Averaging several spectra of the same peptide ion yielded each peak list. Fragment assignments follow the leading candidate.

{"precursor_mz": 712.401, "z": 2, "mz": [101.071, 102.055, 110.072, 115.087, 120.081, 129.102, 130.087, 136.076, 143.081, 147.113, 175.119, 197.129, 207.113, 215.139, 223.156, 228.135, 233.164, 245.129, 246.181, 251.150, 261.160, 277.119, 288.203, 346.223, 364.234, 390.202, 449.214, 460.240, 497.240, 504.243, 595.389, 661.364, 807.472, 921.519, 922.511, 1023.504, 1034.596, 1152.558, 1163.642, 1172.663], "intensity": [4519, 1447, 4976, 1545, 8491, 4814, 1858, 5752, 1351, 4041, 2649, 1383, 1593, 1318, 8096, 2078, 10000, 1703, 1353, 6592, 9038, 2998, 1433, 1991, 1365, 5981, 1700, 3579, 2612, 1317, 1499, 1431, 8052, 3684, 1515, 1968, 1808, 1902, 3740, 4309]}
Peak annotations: 147.113 = y1+; 246.181 = y2+; 595.389 = y5+; 807.472 = y7+; 921.519 = y8+; 1034.596 = y9+; 1163.642 = y10+; 261.160 = b2+; 390.202 = b3+; 129.102 = y1-H2O+; 130.087 = y1-NH3+; 233.164 = a2+; 228.135 = int LN; 277.119 = int FE; 449.214 = int PDHV; 504.243 = int FELN; 661.364 = int PDHVLV; 102.055 = immonium E; 110.072 = immonium H; 120.081 = immonium F; 922.511 = y8+ isotope
Candidates, best first:
#1 IFELNPDHVLVK 0.99
Modified residues: none; Chemical formula: C67H106N16O18; Calculated mass: 1422.7871 Da; Matched intensity: 60%; Bond coverage: 7 of 11; Residues the ladder does not order: I1-F2, P6-D7, H8-L10

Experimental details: The biological source of the sample is Escherichia coli. Tandem mass spectra were obtained by HCD.